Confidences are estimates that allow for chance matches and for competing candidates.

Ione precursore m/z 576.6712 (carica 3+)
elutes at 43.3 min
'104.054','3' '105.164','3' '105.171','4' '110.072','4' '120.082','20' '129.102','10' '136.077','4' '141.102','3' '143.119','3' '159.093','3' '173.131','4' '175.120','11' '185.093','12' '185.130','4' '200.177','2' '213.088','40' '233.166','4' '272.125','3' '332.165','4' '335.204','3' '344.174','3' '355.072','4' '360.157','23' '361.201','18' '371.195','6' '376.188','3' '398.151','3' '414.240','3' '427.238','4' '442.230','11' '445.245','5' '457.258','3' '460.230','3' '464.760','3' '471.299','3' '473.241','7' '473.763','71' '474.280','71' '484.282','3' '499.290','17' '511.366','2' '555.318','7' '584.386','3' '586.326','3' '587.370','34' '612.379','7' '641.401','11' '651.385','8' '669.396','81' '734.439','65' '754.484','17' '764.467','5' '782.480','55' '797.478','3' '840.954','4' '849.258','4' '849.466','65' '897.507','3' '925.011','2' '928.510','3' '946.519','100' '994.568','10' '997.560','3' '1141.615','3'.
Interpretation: KVAAELGLPDFIIWR [99%]
Formula: C83H130N20O20
Precursor mass error: +8.5 ppm
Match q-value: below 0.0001
Taxon: Nitratidesulfovibrio vulgaris
Neutral mass: 1726.992 Da
What each peak is: {"120.08": "immonium F", "141.10": "b3-H2O++", "159.09": "immonium W", "175.12": "y1", "185.09": "int. PD-CO", "200.18": "a2", "213.09": "int. PD", "272.13": "int. AAE", "335.20": "b7++", "344.17": "y2-NH3", "360.16": "int. PDF", "361.20": "y2", "371.20": "int. VAAE", "376.19": "int. DFI", "457.26": "y3-NH3", "464.76": "y7-H2O++", "473.24": "int. LPDF", "473.76": "y7++", "474.28": "y3", "499.29": "b5", "586.33": "int. PDFII", "587.37": "y4", "612.38": "b6", "641.40": "a7", "651.39": "b7-H2O", "669.40": "b7", "734.44": "y5", "754.48": "a8", "764.47": "b8-H2O", "782.48": "b8", "849.47": "y6", "928.51": "y7-H2O", "946.52": "y7", "994.57": "b10"}

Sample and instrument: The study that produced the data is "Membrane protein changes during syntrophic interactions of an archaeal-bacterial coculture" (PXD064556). The study's record names Nitratidesulfovibrio vulgaris str. Hildenborough and Methanococcus maripaludis S2. Sample conditions: material: whole cells; medium: CCMA medium, anaerobic, 37 °C; time: stationary phase. The sample was digested using trypsin. Tandem mass spectra were obtained on Orbitrap Exploris 480 by means of HCD fragmentation.